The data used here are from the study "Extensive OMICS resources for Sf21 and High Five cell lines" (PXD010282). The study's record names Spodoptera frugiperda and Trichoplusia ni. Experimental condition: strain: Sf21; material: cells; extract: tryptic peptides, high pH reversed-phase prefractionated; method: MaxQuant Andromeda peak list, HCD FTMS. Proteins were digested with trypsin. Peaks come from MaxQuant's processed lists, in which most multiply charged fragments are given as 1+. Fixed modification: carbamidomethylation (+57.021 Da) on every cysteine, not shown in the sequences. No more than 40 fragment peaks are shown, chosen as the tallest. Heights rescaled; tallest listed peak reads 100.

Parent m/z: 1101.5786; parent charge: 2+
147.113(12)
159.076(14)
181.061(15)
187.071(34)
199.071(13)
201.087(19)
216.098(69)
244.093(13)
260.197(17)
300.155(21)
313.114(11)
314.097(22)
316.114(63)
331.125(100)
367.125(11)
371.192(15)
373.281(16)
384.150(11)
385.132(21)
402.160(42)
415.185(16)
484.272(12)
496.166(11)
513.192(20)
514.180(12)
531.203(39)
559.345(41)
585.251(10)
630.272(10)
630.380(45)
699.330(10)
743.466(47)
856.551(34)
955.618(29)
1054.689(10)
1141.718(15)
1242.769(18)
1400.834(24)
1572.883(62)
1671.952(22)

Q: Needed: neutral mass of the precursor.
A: 2201.143 Da, found by subtracting 1.00728 from the m/z and multiplying the difference by 2.

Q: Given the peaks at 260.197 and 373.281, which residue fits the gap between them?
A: The step is 113.084; leucine or isoleucine (L/I) has residue mass 113.084 and matches it.

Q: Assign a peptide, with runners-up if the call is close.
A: SQDAEVGDGTTSVVILAGELLK - 0.99

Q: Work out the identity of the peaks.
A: 147.113 y1, 159.076 int. GT, 187.071 int. DA, 199.071 b2-NH3, 201.087 int. AE, 216.098 b2, 244.093 int. QD, 260.197 y2, 300.155 int. AEV, 313.114 b3-H2O, 314.097 b3-NH3, 316.114 int. DAE, 331.125 b3, 371.192 int. LAGE, 373.281 y3, 384.150 b4-H2O, 385.132 b4-NH3, 402.160 b4, 415.185 int. DAEV, 513.192 b5-H2O, 514.180 b5-NH3, 531.203 b5, 559.345 y5, 630.272 b6, 630.380 y6, 743.466 y7, 856.551 y8, 955.618 y9, 1054.689 y10, 1141.718 y11, 1242.769 y12, 1400.834 y14, 1572.883 y16, 1671.952 y17

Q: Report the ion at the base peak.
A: The peak at m/z 331.125 is b3: the first 3 residues (SQD), charge 1+.

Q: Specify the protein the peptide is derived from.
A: T-complex protein 1 subunit eta (LOC118278805, A0A9R0E6B0, Spodoptera frugiperda), residues 84 to 105 (other genes whose proteins hold it: 2).

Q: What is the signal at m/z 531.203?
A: Assignment for m/z 531.203: b5, i.e. the first 5 residues (SQDAE), charge 1+.

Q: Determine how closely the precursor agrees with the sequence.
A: Compared with the calculated m/z (1101.5786), the error amounts to 0.0 ppm.